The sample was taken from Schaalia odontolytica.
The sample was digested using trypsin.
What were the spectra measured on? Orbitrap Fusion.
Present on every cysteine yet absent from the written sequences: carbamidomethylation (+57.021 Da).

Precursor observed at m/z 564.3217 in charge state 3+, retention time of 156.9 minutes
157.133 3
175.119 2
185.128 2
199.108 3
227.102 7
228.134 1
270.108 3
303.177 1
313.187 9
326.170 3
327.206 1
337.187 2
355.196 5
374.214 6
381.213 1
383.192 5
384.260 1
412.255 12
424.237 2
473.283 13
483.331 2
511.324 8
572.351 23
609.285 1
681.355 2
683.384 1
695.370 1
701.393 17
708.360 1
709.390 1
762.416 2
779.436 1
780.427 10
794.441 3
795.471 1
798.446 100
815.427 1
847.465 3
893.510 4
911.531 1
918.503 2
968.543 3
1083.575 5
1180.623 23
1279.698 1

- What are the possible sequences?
  ALQVVPN[Deamidated]GLPEVVAQR - almost certain

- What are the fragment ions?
  798.45 [y7]; 1180.62 [y11]; 572.35 [y5]; 701.39 [y6]; 473.28 [y4]; 412.26 [b4]; 780.43 [b8]; 313.19 [b3]; 511.32 [b5]; 227.10 [int PE]; 374.21 [y3]; 1083.58 [y10]; 383.19 [int PN[Deamidated]GL]; 893.51 [b9]; 199.11 [int PE-CO]; 270.11 [int PN[Deamidated]G]; 968.54 [y9]; 326.17 [int PEV]; 157.13 [a2]; 185.13 [b2]; 483.33 [a5]; 175.12 [y1]; 762.42 [b8-H2O]; 609.29 [int PN[Deamidated]GLPE]; 683.38 [y6-H2O]; 384.26 [a4]; 911.53 [y8]; 1279.70 [y12]; 303.18 [y2]; 228.13 [int QV]

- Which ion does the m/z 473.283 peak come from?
  m/z 473.283 is labelled y4, which refers to the last 4 residues (VAQR), charge 1+.

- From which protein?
  DNA starvation/stationary phase protection protein (APY09_03800, A0A0V8RZJ2), residues 71 to 86; the same sequence is also encoded elsewhere (other genes: 2).

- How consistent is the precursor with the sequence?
  m/z calculated: 564.3211. Resulting error: +1.1 ppm.